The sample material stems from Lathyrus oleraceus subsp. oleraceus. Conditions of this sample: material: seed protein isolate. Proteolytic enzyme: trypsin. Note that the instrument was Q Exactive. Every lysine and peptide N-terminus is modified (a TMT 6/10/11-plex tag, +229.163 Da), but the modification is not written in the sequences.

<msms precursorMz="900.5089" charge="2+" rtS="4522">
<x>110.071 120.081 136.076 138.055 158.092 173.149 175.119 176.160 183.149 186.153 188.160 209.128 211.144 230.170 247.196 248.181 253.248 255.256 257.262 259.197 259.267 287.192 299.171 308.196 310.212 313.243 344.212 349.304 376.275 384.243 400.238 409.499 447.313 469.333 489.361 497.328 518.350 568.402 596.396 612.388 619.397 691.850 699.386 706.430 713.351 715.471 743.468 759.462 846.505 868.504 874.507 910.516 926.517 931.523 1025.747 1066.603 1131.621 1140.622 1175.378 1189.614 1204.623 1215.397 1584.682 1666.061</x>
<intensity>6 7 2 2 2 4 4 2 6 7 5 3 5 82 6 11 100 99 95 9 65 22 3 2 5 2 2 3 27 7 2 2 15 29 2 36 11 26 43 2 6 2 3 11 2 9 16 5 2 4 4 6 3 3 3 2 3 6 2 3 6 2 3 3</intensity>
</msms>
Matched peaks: y_1 +K = 376.275; y_2 +A = 447.313; y_3 +A = 518.350; y_4 +T = 619.397; y_5 +S = 706.430; y_7 +GF = 910.516; y_9 +FM[Oxidation] = 1204.623; b_1 +G = 287.192; b_2 +P = 384.243; b_3 +L = 497.328; b_4 +V = 596.396; b_5 +F = 743.468; y_9-CH4SO = 1140.622; a_1 = 259.197; a_3 = 469.333; a_4 = 568.402; a_5 = 715.471; precursor-CH4SO^2 = 868.504; int PLV = 310.212; immonium F = 120.081; tag ion = 230.170
Call: GPLVFM[Oxidation]GFSTAAK
Probability: 99%
Modified residues: oxidation on M6
Error: -1.4 ppm
Intensity explained: 44%
Cleavages seen: 11 of 12
Neutral mass: 1799.003 Da
Residues whose order the peaks leave open: G7-F8